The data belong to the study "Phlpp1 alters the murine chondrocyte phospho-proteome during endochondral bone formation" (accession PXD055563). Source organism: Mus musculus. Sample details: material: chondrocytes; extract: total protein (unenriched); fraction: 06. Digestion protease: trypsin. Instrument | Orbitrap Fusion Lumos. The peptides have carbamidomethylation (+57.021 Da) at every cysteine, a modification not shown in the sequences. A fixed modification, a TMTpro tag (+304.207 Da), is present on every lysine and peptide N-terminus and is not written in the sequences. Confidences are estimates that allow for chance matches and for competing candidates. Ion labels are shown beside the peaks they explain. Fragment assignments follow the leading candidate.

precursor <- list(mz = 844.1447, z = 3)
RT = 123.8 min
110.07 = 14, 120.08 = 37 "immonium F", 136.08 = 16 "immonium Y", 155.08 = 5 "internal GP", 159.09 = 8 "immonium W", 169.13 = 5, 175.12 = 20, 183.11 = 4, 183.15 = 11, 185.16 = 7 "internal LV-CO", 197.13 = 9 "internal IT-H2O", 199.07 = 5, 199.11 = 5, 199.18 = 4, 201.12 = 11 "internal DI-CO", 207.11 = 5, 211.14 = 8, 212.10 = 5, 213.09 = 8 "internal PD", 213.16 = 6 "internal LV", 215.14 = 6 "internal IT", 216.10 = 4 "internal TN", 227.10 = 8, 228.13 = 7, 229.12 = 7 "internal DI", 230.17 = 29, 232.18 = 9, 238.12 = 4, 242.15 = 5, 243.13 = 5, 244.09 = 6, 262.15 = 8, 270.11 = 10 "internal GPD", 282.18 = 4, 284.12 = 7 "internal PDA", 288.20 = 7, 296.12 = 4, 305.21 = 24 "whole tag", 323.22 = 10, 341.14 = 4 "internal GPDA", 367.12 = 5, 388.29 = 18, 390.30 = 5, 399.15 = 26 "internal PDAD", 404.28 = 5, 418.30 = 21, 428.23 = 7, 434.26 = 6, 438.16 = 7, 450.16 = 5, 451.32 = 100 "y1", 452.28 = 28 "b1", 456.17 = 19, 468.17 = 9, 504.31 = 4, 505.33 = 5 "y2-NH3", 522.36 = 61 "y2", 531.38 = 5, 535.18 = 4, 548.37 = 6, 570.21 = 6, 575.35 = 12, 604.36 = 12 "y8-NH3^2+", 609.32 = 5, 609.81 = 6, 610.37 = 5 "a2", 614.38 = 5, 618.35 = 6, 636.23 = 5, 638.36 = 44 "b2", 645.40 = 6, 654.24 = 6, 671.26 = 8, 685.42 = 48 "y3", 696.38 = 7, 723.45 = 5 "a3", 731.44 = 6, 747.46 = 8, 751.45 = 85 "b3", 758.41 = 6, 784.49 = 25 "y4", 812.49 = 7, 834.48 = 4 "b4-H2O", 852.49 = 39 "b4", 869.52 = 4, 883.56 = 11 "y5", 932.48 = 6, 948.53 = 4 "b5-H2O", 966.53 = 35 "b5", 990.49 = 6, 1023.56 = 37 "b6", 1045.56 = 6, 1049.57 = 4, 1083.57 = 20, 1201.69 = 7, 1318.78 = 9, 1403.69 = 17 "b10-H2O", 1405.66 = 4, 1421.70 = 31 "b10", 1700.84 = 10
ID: FWITNGPDADILVVYAK
Probability correct: 0.99
Mods: only the fixed ones
Calculated mass: 2529.4128 Da
Error: -0.2 ppm
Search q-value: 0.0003
Protein match: Isovaleryl-CoA dehydrogenase, mitochondrial (Ivd, Q9JHI5)
Species: Mus musculus
Measured neutral mass: 2529.412 Da
Order taken from the database: P7-D10